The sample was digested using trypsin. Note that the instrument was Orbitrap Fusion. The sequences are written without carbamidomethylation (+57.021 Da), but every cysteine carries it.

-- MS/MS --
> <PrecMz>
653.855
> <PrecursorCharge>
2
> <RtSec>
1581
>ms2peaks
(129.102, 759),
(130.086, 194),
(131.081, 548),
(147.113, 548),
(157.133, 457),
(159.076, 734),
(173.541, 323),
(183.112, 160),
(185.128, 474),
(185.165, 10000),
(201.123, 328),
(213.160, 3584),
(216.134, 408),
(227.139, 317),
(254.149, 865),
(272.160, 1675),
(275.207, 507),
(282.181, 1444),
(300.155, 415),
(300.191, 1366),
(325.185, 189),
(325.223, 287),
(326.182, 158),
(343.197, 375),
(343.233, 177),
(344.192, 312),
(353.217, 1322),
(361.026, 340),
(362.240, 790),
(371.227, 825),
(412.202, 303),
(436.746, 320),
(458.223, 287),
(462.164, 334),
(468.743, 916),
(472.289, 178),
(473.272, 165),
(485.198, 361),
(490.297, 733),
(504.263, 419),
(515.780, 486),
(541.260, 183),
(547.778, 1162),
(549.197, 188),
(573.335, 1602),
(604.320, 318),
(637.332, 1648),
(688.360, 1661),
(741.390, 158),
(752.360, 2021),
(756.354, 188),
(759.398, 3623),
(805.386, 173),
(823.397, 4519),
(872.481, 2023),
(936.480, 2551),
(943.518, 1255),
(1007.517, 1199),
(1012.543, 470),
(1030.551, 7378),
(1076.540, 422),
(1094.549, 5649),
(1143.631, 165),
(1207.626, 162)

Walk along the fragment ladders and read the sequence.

The precursor at m/z 653.855, charge 2+, has a neutral mass of 1305.695 Da.

From the C-terminus, the y series, with water plus one proton (19.018) as its origin:
y1 147.113: +128.095 = K
y2 275.207: +128.094 = K
y3 362.240: +87.033 = S
y4 490.297: +128.057 = Q
y5 637.332: +147.035 = M(+15.99)
y6 752.360: +115.028 = D
y7 823.397: +71.037 = A
y8 936.480: +113.083 = L/I
y9 1007.517: +71.037 = A
y10 1094.549: +87.032 = S
y11 1207.626: +113.077 = L/I
End of the y ladder to MH+: 99.08 = V

b fragments, read from the N-terminus, starting with one proton (1.007):
b2 213.160: +212.153 = a gap consistent with L/I + V
b3 300.191: +87.031 = S
b4 371.227: +71.036 = A

Sequence matched: VISALADM[Oxidation]QSKK (theoretical mass 1305.696 Da). The masses do not tell L from I, so that choice is not read from the ladders.

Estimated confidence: 0.99
Fragment ions: a2 185.17, y10-CH4SO 1030.55, y10 1094.55, y7 823.40, y7-CH4SO 759.40, b2 213.16, y8 936.48, y8-CH4SO 872.48, y6 752.36, int. ISA 272.16, y6-CH4SO 688.36, y5 637.33, y5-CH4SO 573.34, b3-H2O 282.18, b3 300.19, b4-H2O 353.22, y9-CH4SO 943.52, y9 1007.52, y10++ 547.78, y8++ 468.74, int. ISA-H2O 254.15, b4 371.23, y3 362.24, y1-H2O 129.10, int. SA 159.08, y4 490.30, int. SA-CO 131.08, y1 147.11, y2 275.21, y10-CH4SO++ 515.78, int. AL 185.13, int. AL-CO 157.13, y10-H2O 1076.54, y9++ 504.26, int. LAD 300.16, int. SK 216.13, int. SALA 343.20, int. ADM[Oxidation]Q 462.16, int. IS 201.12, y8-CH4SO++ 436.75, y11++ 604.32, int. QSK 344.19, y7++ 412.20, y1-NH3 130.09, y4-H2O 472.29, a4 343.23, y7-H2O 805.39, y11-CH4SO 1143.63, y4-NH3 473.27, y11 1207.63, int. IS-H2O 183.11, int. QSK-H2O 326.18